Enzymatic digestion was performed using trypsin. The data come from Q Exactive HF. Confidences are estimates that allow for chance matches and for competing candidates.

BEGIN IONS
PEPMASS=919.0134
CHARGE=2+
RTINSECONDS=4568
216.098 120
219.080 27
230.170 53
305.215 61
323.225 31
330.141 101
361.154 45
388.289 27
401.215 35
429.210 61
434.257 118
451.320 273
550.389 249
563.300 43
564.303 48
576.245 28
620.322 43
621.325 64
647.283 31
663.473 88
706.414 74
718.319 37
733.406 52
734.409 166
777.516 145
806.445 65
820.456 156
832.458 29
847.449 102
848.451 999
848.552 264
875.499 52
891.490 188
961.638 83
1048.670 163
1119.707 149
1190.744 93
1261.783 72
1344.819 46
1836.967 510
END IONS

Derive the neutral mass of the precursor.
The calculation (m/z − 1.00728) × 2 returns 1836.012 Da.

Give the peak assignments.
- y1+, 451.32
- y2+, 550.39
- y3+, 663.47
- y4+, 777.52
- y5+, 848.55
- y6+, 961.64
- y7+, 1048.67
- y8+, 1119.71
- y9+, 1190.74
- y10+, 1261.78
- y14++, 875.50
- b2+, 216.10
- b3+, 330.14
- b4+, 429.21
- b5+, 576.25
- b6+, 647.28
- b7+, 718.32
- y11-CH4SO+, 1344.82
- a4+, 401.22
- internal-M[Oxidation]A, 219.08
- internal-NVM[Oxidation], 361.15
- intact tag, 305.22

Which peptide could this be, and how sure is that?
SQNVM[Oxidation]AAASIANIVK[TMTpro], 99%

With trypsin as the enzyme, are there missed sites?
No missed sites.

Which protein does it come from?
T-complex protein 1 subunit alpha (Tcp1, P28480), residues 19 to 33; it is shared, with other genes numbering 1.